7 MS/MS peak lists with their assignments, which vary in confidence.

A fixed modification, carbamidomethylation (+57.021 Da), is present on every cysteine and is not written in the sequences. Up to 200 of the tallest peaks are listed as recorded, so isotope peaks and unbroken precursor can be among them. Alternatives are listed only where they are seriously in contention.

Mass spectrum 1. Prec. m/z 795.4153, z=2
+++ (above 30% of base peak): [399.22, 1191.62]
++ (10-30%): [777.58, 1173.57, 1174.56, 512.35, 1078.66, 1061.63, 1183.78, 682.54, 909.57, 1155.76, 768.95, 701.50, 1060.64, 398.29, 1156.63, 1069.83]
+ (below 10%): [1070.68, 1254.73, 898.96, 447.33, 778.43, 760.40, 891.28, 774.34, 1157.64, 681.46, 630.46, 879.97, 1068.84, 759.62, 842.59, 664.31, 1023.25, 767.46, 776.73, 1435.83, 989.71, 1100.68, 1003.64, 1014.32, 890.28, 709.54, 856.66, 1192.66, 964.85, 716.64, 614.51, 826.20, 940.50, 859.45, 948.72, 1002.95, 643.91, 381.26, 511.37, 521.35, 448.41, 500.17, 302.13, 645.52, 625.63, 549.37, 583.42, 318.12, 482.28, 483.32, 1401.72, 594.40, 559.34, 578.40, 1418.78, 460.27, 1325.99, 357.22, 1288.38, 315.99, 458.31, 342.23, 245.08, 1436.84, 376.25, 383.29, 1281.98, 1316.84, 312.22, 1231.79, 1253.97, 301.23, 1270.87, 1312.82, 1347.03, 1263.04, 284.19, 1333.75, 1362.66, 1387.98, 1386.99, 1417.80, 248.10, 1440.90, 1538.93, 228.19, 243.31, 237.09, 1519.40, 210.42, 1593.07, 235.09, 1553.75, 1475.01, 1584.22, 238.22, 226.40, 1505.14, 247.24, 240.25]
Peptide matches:
1) STFANCINGLIPFK[Label:13C(6)15N(2)] [99%]
Intensity explained: 48% | From protein: Putative ABC transporter ATP-binding protein SAV2684 (SAV2684, Q99QV7) | Precursor neutral mass: 1588.816 Da
Fragment matches: 302.13 (y2); 399.22 (y3); 512.35 (y4); 682.54 (y6); 909.57 (y8); 1069.83 (y9); 1183.78 (y10); 1254.73 (y11); 1401.72 (y12); 701.50 (y12^2); 521.35 (b5); 681.46 (b6); 1078.66 (b10); 1191.62 (b11); 1435.83 (b13); 381.26 (y3-H2O); 318.12 (b3-H2O); 664.31 (b6-NH3); 1060.64 (b10-H2O); 1173.57 (b11-H2O); 1418.78 (b13-NH3); 1192.66 (b11 M+1); 1436.84 (b13 M+1)

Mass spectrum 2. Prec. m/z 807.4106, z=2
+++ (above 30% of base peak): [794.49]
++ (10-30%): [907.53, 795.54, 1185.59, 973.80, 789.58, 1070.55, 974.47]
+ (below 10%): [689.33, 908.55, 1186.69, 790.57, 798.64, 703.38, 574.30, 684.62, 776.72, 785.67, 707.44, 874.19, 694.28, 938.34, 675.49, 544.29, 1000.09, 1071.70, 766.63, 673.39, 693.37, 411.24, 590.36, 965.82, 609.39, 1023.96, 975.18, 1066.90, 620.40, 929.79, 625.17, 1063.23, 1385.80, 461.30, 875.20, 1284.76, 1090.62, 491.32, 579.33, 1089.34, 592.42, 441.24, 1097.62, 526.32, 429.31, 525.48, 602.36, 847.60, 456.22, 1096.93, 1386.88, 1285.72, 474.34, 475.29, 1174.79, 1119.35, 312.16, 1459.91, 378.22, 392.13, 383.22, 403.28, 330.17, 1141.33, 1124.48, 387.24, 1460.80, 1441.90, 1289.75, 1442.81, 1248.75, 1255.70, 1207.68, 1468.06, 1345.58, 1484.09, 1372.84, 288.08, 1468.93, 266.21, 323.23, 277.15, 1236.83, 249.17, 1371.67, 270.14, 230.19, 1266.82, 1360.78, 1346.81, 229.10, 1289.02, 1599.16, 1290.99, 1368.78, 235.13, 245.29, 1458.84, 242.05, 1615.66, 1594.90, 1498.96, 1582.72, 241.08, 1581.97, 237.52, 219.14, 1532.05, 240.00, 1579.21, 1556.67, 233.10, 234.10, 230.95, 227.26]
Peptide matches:
1) VETVDYLPGDEAGIK[Label:13C(6)15N(2)] [99%]
Intensity explained: 54% | From protein: Peptide chain release factor 2 (prfB, Q99VM1) | Precursor neutral mass: 1612.807 Da
Fragment matches: 525.48 (y5); 794.49 (y8); 907.53 (y9); 1070.55 (y10); 1185.59 (y11); 1284.76 (y12); 1385.80 (y13); 693.37 (y13^2); 429.31 (b4); 544.29 (b5); 707.44 (b6); 974.47 (b9); 411.24 (b4-H2O); 526.32 (b5-H2O); 689.33 (b6-H2O); 795.54 (y8 M+1); 908.55 (y9 M+1); 1071.70 (y10 M+1); 1186.69 (y11 M+1); 1285.72 (y12 M+1); 1386.88 (y13 M+1)

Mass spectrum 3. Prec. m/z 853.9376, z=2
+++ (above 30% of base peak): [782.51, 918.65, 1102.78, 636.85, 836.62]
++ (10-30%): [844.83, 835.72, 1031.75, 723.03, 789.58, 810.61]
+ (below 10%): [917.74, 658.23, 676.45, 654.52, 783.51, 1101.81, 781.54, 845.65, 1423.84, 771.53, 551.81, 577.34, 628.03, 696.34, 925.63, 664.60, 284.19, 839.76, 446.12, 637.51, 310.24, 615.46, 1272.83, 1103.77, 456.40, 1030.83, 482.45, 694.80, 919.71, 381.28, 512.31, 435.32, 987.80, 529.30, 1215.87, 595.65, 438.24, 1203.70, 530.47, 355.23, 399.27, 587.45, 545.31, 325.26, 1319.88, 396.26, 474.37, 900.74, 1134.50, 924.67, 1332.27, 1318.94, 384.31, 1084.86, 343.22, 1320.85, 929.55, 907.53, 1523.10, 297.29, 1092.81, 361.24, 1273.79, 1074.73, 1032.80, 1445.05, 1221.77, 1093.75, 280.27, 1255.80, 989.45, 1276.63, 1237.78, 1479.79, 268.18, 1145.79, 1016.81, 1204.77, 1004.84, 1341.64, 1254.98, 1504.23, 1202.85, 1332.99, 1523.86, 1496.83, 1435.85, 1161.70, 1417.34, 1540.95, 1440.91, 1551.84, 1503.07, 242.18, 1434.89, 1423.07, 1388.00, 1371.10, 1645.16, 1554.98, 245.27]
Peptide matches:
1) MMGDGIAIK[Label:13C(6)15N(2)]PSQGEVR[Label:13C(6)15N(4)] [99%]
Intensity explained: 61% | From protein: PTS system glucose-specific EIICBA component (ptsG, A6QDH3) | Precursor neutral mass: 1705.861 Da
Fragment matches: 284.19 (y2); 782.51 (y7); 918.65 (y8); 1031.75 (y9); 1102.78 (y10); 1215.87 (y11); 1272.83 (y12); 636.85 (y12^2); 723.03 (y14^2); 435.32 (b4); 676.45 (b7); 789.58 (b8); 925.63 (b9); 1423.84 (b14); 396.26 (y3-NH3); 900.74 (y8-H2O); 474.37 (b5-H2O); 587.45 (b6-H2O); 658.23 (b7-H2O); 771.53 (b8-H2O); 577.34 (a6); 844.83 (p-H2O^2); 783.51 (y7 M+1); 919.71 (y8 M+1); 1032.80 (y9 M+1); 1103.77 (y10 M+1); 1273.79 (y12 M+1)

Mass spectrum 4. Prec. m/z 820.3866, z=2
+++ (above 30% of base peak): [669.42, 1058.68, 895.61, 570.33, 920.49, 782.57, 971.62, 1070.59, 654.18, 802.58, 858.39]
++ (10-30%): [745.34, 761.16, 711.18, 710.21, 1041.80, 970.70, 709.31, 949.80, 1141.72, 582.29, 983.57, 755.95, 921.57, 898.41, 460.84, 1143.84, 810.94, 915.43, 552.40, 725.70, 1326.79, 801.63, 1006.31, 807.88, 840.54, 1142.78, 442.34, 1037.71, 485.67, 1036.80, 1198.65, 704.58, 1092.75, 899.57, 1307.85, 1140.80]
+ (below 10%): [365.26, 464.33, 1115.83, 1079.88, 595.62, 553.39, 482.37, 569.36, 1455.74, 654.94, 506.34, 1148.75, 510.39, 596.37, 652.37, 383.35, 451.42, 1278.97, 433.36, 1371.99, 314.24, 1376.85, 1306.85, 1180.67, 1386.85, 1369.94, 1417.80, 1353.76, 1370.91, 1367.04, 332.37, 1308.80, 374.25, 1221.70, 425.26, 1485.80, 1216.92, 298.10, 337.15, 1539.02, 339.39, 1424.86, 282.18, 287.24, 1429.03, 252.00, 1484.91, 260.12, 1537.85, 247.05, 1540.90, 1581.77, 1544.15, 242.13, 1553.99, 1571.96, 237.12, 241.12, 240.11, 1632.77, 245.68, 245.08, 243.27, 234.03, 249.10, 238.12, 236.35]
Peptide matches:
1) DMDGYYLIVQQER[Label:13C(6)15N(4)] [99%]
Intensity explained: 44% | From protein: Uncharacterized protein (NWMN_0710, A0A0H3K7K9) | Precursor neutral mass: 1638.759 Da
Fragment matches: 314.24 (y2); 442.34 (y3); 570.33 (y4); 669.42 (y5); 782.57 (y6); 895.61 (y7); 1058.68 (y8); 1221.70 (y9); 582.29 (b5); 745.34 (b6); 858.39 (b7); 971.62 (b8); 1070.59 (b9); 1198.65 (b10); 1326.79 (b11); 1455.74 (b12); 425.26 (y3-NH3); 552.40 (y4-H2O); 652.37 (y5-NH3); 1376.85 (y11-NH3); 1180.67 (b10-H2O)

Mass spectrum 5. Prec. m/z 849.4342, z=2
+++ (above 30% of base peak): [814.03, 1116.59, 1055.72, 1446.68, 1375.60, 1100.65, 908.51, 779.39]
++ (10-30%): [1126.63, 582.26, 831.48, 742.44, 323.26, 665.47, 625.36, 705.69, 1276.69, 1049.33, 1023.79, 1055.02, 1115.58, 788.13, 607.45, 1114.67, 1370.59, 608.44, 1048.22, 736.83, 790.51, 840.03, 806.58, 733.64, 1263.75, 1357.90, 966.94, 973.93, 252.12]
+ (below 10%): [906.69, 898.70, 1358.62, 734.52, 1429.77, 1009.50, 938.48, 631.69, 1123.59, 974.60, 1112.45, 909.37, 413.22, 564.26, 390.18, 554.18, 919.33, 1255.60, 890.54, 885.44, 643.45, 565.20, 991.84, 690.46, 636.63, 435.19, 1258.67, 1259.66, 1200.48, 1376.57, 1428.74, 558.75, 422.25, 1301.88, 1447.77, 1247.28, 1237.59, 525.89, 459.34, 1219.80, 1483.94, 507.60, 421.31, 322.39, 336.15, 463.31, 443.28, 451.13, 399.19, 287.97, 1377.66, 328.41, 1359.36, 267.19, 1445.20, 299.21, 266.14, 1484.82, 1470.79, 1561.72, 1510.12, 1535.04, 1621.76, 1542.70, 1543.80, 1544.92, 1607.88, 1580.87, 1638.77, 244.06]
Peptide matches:
1) TIIDEAFENGWVAPK[Label:13C(6)15N(2)] [99%]
Intensity explained: 41% | From protein: Glutamate synthase, small subunit (gltD, A0A0H3K6D0) | Precursor neutral mass: 1696.854 Da
Fragment matches: 252.12 (y2); 323.26 (y3); 422.25 (y4); 665.47 (y6); 779.39 (y7); 390.18 (y7^2); 908.51 (y8); 1055.72 (y9); 1126.63 (y10); 1255.60 (y11); 1370.59 (y12); 1483.94 (y13); 742.44 (y13^2); 328.41 (b3); 443.28 (b4); 643.45 (b6); 790.51 (b7); 919.33 (b8); 1276.69 (b11); 1375.60 (b12); 1446.68 (b13); 890.54 (y8-H2O); 1237.59 (y11-H2O); 733.64 (y13-H2O^2); 554.18 (b5-H2O); 625.36 (b6-H2O); 1258.67 (b11-H2O); 1358.62 (b12-NH3); 1428.74 (b13-H2O); 1429.77 (b13-NH3); 909.37 (y8 M+1); 1376.57 (b12 M+1); 1447.77 (b13 M+1); 1484.82 (y13 M+1)

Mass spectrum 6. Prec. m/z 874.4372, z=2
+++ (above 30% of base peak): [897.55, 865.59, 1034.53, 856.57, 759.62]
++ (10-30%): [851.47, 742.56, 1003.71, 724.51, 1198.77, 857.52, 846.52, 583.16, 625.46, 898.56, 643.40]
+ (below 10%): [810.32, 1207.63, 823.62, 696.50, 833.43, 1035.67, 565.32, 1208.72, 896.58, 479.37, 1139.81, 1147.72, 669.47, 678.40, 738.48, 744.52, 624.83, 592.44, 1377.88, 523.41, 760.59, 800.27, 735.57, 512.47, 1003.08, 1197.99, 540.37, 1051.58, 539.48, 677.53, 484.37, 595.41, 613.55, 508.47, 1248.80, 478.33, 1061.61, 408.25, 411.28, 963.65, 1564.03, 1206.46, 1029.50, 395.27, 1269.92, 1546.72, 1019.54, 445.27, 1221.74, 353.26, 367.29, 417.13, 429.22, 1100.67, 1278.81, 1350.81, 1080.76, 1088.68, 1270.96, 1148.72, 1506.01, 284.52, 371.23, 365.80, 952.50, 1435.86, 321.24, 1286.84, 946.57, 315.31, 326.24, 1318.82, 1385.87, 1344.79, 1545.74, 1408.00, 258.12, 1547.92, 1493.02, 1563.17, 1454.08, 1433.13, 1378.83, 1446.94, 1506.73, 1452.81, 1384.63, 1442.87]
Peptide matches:
1) EIQETLHPMGGLQER[Label:13C(6)15N(4)] [99%]
Intensity explained: 44% | From protein: Putative cysteine ligase BshC (bshC, A6QG77) | Precursor neutral mass: 1746.860 Da
Fragment matches: 669.47 (y6); 897.55 (y8); 1034.53 (y9); 1147.72 (y10); 1248.80 (y11); 624.83 (y11^2); 1377.88 (y12); 810.32 (y14^2); 851.47 (b7); 595.41 (y5-NH3); 353.26 (b3-H2O); 583.16 (b5-H2O); 696.50 (b6-H2O); 833.43 (b7-H2O); 1061.61 (b9-H2O); 1546.72 (b14-NH3); 1051.58 (a9); 865.59 (p-H2O^2); 898.56 (y8 M+1); 1035.67 (y9 M+1); 1148.72 (y10 M+1); 1378.83 (y12 M+1)

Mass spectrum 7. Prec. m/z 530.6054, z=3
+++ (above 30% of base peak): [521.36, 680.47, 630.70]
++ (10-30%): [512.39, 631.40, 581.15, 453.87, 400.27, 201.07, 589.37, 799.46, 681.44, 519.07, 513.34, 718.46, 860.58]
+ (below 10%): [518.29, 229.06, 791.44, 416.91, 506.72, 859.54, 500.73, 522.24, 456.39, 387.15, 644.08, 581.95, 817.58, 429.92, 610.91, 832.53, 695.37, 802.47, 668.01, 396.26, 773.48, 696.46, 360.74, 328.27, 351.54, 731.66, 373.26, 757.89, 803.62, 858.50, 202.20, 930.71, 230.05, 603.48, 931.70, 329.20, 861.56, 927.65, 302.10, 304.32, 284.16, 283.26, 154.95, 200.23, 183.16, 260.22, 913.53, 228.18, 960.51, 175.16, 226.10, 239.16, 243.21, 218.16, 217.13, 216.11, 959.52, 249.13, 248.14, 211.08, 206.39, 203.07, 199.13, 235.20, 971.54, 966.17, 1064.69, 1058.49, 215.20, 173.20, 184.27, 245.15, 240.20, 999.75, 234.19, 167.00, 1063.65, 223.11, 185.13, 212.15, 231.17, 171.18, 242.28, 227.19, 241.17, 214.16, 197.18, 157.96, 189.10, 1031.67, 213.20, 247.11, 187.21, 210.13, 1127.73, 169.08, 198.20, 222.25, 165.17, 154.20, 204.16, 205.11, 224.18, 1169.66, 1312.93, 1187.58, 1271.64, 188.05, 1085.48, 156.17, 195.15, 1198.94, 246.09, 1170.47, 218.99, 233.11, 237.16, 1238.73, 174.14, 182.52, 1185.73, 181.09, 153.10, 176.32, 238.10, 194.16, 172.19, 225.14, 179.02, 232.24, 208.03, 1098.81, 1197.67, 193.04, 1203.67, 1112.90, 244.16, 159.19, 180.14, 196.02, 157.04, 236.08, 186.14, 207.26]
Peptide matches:
1) [Delta:H(2)C(2)]-AGTNGVHGAPLGEVER [80%]
2) something unlisted [20%]
Precursor neutral mass: 1588.794 Da
Fragment matches: 304.32 (y2); 589.37 (y5); 799.46 (y7); 400.27 (y7^2); 927.65 (y9); 610.91 (y12^2); 668.01 (y13^2); 718.46 (y14^2); 360.74 (b8^2); 791.44 (b9); 396.26 (b9^2); 644.08 (b14^2); 773.48 (b9-H2O)

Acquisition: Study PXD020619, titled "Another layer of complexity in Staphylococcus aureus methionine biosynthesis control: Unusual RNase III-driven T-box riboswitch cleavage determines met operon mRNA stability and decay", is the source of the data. The sample was sourced from Staphylococcus aureus subsp. aureus str. Newman. Peptides were produced with trypsin as the protease. Fragment m/z values are accurate only to about 0.5.